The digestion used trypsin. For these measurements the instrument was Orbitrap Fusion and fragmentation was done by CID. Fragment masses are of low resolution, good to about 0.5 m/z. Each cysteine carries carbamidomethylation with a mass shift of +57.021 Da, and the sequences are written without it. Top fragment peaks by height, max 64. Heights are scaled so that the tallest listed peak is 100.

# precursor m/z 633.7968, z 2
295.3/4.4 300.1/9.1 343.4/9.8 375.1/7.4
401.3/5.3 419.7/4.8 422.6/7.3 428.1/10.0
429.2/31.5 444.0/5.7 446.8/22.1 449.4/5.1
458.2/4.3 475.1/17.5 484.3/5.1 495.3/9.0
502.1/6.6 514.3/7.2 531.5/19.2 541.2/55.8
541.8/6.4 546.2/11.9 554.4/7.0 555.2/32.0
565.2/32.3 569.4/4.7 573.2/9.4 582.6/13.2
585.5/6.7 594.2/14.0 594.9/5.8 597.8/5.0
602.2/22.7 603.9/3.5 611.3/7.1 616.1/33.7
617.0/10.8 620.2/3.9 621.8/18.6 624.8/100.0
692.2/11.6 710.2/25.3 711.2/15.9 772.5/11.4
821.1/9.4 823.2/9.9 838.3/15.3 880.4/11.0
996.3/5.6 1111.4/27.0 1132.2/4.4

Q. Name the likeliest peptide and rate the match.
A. ADIEKSGASHDH, 99%

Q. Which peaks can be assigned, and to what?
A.
b3: 300.1
a4: 401.3
y8++: 419.7
b4: 429.2
y9-H2O++: 475.1
y9++: 484.3
y4: 495.3
y10++: 541.2
precursor-H2O++: 624.8
y7-H2O: 692.2
y7: 710.2
b8: 772.5
y8: 838.3
b10: 996.3
b11: 1111.4

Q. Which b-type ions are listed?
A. b3, b4, b8, b10 and b11.